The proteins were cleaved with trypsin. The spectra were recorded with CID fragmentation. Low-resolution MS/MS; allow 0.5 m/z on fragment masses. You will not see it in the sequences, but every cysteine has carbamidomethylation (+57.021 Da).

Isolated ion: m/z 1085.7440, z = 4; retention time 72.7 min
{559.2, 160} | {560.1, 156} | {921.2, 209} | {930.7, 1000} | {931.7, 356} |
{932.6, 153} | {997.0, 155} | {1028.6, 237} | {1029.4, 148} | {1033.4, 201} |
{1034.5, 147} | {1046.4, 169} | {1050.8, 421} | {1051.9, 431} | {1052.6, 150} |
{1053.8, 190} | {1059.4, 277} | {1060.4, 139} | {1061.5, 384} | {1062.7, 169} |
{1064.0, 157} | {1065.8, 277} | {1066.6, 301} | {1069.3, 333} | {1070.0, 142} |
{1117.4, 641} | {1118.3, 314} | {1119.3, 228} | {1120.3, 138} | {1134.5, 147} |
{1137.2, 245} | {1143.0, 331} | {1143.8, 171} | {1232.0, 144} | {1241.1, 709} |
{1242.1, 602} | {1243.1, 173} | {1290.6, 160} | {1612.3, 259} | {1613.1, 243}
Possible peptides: no confident match
Neutral mass: 4338.947 Da